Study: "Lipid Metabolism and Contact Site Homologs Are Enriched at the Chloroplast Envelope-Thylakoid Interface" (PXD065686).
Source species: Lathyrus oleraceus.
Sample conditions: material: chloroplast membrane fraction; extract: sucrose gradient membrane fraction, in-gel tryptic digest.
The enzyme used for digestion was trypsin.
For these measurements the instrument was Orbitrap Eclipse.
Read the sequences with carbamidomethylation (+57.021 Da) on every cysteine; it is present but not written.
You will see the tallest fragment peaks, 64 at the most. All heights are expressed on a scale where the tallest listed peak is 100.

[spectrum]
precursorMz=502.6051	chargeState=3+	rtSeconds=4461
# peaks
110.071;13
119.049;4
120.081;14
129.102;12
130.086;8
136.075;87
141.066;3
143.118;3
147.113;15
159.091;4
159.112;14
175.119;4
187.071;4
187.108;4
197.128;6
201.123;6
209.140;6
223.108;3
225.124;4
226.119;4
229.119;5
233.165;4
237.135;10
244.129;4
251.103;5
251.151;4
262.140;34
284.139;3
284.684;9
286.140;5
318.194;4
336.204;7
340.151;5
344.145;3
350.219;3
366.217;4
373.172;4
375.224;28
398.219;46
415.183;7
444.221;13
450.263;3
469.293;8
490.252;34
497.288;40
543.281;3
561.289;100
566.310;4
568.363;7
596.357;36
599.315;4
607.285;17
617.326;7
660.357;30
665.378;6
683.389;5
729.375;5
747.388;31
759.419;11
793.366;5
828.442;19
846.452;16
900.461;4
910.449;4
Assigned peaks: y5 at 561.289, immonium Y at 136.075, b3 at 398.219, b4 at 497.288, b5 at 596.357, y2 at 262.140, y4 at 490.252, y7 at 747.388, y6 at 660.357, y3 at 375.224, b7-H2O at 828.442, b7 at 846.452, y1 at 147.113, internal SV-CO at 159.112, immonium F at 120.081, immonium H at 110.071, y1-H2O at 129.102, b6 at 759.419, internal HV at 237.135, y1-NH3 at 130.086, a4 at 469.293, a5 at 568.363, internal HVV at 336.204, internal ADLD at 415.183, internal DL-CO at 201.123, internal HV-CO at 209.140, internal DL at 229.119, y7-H2O at 729.375, internal YS at 251.103, internal VAD at 286.140, y2-H2O at 244.129, y8 at 910.449, a2 at 233.165, internal LH at 251.151, internal SV at 187.108, internal AD at 187.071, internal SVAD at 373.172, internal LHV at 350.219, internal DLD at 344.145, y5-H2O at 543.281, internal YS-CO at 223.108
Best match: FLHVVYSVADLDK (confidence 0.99)
Molecular formula: C71H108N16O20
Mass error: +0.6 ppm
Explained intensity: 85%
Source protein: lactoylglutathione lyase (KIW84_050742, A0A9D4WKA8)
Residues: 93-105
Protein's organism: Pisum sativum
Measured neutral mass: 1504.793 Da